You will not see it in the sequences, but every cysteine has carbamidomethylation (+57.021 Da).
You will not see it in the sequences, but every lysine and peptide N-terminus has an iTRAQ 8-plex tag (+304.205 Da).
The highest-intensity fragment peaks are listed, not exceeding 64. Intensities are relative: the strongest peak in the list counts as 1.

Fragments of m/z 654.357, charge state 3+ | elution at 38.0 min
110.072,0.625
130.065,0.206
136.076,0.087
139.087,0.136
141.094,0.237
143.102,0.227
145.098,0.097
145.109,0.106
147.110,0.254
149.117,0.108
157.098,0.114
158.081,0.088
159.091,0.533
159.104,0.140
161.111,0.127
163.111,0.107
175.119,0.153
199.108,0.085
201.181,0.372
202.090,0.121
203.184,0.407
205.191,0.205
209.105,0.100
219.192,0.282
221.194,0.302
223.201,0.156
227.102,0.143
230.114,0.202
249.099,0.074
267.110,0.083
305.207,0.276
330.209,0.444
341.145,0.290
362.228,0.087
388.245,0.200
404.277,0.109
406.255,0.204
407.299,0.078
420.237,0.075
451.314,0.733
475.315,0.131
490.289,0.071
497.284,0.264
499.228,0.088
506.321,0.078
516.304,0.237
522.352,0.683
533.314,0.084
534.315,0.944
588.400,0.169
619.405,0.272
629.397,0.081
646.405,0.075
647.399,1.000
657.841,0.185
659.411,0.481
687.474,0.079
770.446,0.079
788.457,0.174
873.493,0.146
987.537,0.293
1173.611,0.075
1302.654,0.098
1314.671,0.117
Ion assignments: imm(H) (110.07), imm(W) (159.09), PE-CO internal (199.11), PE internal (227.10), y(3)++ (330.21), PEN internal (341.15), b(1) (406.26), y(1) (451.31), a(2) (506.32), b(2)-H2O (516.30), y(2) (522.35), b(2) (534.32), a(3) (619.41), b(3) (647.40), y(8)++ (657.84), y(3) (659.41), y(4)-H2O (770.45), y(4) (788.46), b(5) (873.49), b(6) (987.54), b(7) (1173.61), b(8) (1302.65), y(8) (1314.67)
Match: TQIPENWEHAK, 99%
Share of listed intensity explained: 55%; Bond coverage: 9 of 10; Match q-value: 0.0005; Observed mass: 1960.049 Da

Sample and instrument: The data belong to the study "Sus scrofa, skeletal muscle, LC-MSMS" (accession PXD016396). The specimen is from Sus scrofa domesticus. Conditions of this sample: run type: fraction series; strain: Duroc x Landrace x Large White crossbred; material: longissimus dorsi skeletal muscle; multiplexed diets: control (1.31% lysine), lysine deficiency (0.83% lysine), lysine rescue, pooled reference; fraction: 10. Digestion: trypsin. Fragmentation by HCD; spectra measured on Orbitrap Fusion.